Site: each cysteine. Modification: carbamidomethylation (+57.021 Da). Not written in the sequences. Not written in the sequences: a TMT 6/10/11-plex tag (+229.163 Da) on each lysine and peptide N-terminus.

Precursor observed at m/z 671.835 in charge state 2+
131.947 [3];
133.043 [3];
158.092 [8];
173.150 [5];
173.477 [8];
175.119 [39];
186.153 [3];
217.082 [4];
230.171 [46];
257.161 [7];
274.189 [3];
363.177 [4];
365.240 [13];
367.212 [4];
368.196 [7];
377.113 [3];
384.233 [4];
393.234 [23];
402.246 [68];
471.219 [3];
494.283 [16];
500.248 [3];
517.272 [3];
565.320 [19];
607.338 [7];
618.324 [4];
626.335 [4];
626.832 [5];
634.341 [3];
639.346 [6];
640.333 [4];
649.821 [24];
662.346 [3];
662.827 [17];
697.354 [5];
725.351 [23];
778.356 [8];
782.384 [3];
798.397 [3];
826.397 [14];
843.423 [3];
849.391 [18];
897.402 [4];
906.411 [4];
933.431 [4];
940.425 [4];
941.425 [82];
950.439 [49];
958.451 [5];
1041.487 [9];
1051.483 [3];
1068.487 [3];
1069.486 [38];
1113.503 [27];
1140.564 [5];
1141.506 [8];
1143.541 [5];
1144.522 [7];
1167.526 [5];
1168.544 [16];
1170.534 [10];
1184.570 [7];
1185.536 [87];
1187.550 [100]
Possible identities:
1) YTACTDQVR (prob. 99%)
Chemical formula: C53[13C]4H92N15[15N]O19S | Cleavages seen: 8 of 8 | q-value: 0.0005 | From protein: Methyltransferase FkbM domain-containing protein (CHLRE_09g386756v5, A0A2K3DCH6) | Position in protein: 198-206 | Protein's organism: Chlamydomonas reinhardtii | Residues the ladder does not order: none
Ions assigned: 175.119 (y1), 274.189 (y2), 402.246 (y3), 517.272 (y4), 618.324 (y5), 778.356 (y6), 849.391 (y7), 950.439 (y8), 393.234 (b1), 494.283 (b2), 565.320 (b3), 725.351 (b4), 826.397 (b5), 941.425 (b6), 1069.486 (b7), 1168.544 (b8), 158.092 (y1-NH3), 257.161 (y2-NH3), 384.233 (y3-H2O), 500.248 (y4-NH3), 1051.483 (b7-H2O), 365.240 (a1), 697.354 (a4), 1041.487 (a7), 1140.564 (a8), 662.827 (p-H2O(2+)), 217.082 (internal-TD), 377.113 (internal-CTD), 133.043 (imm C(cam)), 230.171 (whole tag)

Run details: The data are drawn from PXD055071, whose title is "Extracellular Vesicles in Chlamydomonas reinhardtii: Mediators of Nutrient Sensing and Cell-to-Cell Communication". The sample was taken from Chlamydomonas reinhardtii. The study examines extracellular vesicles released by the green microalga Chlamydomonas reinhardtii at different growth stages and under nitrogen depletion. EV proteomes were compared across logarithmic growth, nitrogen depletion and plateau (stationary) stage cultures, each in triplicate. The enzyme used for digestion was trypsin. Peptides were fragmented with HCD and the spectra were recorded on Orbitrap Fusion.